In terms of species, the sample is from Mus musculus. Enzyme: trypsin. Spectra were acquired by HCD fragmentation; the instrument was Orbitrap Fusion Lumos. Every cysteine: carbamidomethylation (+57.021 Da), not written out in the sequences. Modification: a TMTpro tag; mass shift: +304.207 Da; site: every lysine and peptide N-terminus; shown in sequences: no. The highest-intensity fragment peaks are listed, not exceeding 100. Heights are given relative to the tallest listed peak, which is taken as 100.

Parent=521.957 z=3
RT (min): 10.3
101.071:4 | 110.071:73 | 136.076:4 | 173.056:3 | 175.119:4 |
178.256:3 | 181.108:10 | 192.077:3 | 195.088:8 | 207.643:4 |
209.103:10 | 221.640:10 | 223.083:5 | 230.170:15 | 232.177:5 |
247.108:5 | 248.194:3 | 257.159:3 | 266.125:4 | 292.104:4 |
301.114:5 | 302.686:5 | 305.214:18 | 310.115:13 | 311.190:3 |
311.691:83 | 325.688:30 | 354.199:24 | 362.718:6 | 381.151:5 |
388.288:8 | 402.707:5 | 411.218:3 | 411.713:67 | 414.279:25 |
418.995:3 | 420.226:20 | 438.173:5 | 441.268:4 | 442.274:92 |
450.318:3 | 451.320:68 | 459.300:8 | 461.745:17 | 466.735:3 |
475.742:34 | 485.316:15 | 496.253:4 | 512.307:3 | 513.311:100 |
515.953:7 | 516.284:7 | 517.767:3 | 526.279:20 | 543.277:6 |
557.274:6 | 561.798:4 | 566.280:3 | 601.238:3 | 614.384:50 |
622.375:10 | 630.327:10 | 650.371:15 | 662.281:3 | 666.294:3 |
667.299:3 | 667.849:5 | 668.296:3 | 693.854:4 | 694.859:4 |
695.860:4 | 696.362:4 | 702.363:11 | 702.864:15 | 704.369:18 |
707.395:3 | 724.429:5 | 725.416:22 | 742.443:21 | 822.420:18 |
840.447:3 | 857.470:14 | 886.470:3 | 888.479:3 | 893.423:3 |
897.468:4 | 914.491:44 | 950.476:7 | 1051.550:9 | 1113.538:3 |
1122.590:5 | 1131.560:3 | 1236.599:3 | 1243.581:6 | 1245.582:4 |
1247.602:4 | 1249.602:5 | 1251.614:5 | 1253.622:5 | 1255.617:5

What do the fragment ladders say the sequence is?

Given a precursor m/z of 521.957 and a charge of 3+, the neutral mass equals 1562.849 Da.

In the y series, reading runs from the C-terminus and begins at water plus a proton (19.018):
y1 451.320: +432.302 = K(+304.21)
y2 614.384: +163.064 = Y
y3 742.443: +128.059 = Q
y4 857.470: +115.027 = D
y5 914.491: +57.021 = G
y6 1051.550: +137.059 = H
y7 1122.590: +71.040 = A
From the last y ion to the whole peptide (MH+): 441.27 = H with the terminal +304.21

b series, N-terminal residue first, counted from a proton (1.007):
b1 442.274: +441.267 = H with the terminal +304.21
b2 513.311: +71.037 = A
b3 650.371: +137.060 = H
b4 707.395: +57.024 = G
b5 822.420: +115.025 = D
b6 950.476: +128.056 = Q
b7 1113.538: +163.062 = Y
From the end of the b ladder to the whole peptide (MH+, less water): 432.31 = K(+304.21)

This spectrum was matched to HAHGDQYK, which has a computed mass of 1562.845 Da.

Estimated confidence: secure
Fragment assignments: 451.320 -> y1, 614.384 -> y2, 742.443 -> y3, 857.470 -> y4, 914.491 -> y5, 1051.550 -> y6, 526.279 -> y6 2+, 1122.590 -> y7, 561.798 -> y7 2+, 442.274 -> b1, 221.640 -> b1 2+, 513.311 -> b2, 257.159 -> b2 2+, 650.371 -> b3, 325.688 -> b3 2+, 707.395 -> b4, 354.199 -> b4 2+, 822.420 -> b5, 411.713 -> b5 2+, 950.476 -> b6, 475.742 -> b6 2+, 1113.538 -> b7, 557.274 -> b7 2+, 724.429 -> y3-H2O, 725.416 -> y3-NH3, 840.447 -> y4-NH3, 897.468 -> y5-NH3, 517.767 -> y6-NH3 2+, 402.707 -> b5-H2O 2+, 466.735 -> b6-H2O 2+, 414.279 -> a1, 485.316 -> a2, 622.375 -> a3, 515.953 -> p-H2O 3+, 516.284 -> p-NH3 3+, 173.056 -> internal GD, 181.108 -> internal AH-CO, 195.088 -> internal HG, 209.103 -> internal AH, 266.125 -> internal AHG, 301.114 -> internal GDQ, 310.115 -> internal HGD, 381.151 -> internal AHGD, 438.173 -> internal HGDQ, 101.071 -> Imm-Q, 110.071 -> Imm-H, 136.076 -> Imm-Y, 305.214 -> intact tag